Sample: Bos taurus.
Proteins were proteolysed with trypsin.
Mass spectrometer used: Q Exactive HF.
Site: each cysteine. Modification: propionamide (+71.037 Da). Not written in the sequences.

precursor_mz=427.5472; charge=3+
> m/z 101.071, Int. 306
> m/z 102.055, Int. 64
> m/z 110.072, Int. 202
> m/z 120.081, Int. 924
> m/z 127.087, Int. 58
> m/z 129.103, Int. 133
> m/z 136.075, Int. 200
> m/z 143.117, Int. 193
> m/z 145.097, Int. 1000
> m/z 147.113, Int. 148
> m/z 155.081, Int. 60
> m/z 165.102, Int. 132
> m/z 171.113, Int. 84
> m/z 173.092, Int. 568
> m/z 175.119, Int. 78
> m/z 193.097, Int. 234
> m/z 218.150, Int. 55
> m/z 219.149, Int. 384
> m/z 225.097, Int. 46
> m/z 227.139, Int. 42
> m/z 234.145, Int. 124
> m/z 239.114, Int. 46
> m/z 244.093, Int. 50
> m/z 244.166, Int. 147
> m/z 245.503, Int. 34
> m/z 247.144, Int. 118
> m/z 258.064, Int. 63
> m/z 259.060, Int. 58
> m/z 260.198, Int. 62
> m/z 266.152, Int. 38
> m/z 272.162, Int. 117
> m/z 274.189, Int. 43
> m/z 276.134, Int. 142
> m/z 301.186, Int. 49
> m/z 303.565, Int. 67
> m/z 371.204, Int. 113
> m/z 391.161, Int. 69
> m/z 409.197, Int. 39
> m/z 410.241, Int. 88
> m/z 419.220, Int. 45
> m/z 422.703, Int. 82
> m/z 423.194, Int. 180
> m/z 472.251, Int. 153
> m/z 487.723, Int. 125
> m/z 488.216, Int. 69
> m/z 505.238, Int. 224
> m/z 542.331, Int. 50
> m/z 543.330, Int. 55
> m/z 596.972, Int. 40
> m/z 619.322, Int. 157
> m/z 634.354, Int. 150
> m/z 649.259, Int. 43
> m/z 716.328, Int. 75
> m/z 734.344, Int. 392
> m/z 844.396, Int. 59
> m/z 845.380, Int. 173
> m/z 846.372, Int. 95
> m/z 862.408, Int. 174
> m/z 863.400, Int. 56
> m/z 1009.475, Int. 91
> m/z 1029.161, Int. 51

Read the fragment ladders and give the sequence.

A neutral mass of 1279.620 Da follows from the precursor at m/z 427.5472 with charge 3+.

y ions read from the C-terminal end; the starting point is water plus a proton (19.018):
y1 147.113: +128.095 = K
y2 234.145: +87.032 = S
y3 371.204: +137.059 = H
y4 472.251: +101.047 = T
y5 619.322: +147.071 = F
y6 734.344: +115.022 = D
y7 862.408: +128.064 = Q
y8 1009.475: +147.067 = F
What is left from the last y ion to MH+: 271.15 = a gap of unknown composition

The b ladder begins at 1.007 (a proton) and is read from the N-terminus:
b2 173.092: +172.085 = maybe A + T; order not shown
b3 272.162: +99.070 = V

The steps fix [gap 172.085]VFQDFTHSK, where a mass stands for residues that they leave open.

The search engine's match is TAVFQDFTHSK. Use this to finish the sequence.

- TA: calculated 172.085, observed 172.085
Its calculated mass is 1279.620 Da, and the precursor gives 1279.620.

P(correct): 0.99
Ion assignments: 101.071 [immonium Q]; 110.072 [immonium H]; 120.081 [immonium F]; 129.103 [y1-H2O]; 143.117 [internal-AV-CO]; 145.097 [a2]; 147.113 [y1]; 155.081 [b2-H2O]; 171.113 [internal-AV]; 173.092 [b2]; 219.149 [internal-VF-CO]; 225.097 [internal-HS]; 234.145 [y2]; 239.114 [internal-TH]; 244.093 [internal-QD]; 244.166 [a3]; 247.144 [internal-VF]; 272.162 [b3]; 276.134 [internal-FQ]; 371.204 [y3]; 391.161 [internal-FQD]; 422.703 [y7-H2O^2]; 423.194 [y7-NH3^2]; 472.251 [y4]; 505.238 [y8^2]; 619.322 [y5]; 716.328 [y6-H2O]; 734.344 [y6]; 844.396 [y7-H2O]; 845.380 [y7-NH3]; 862.408 [y7]; 1009.475 [y8]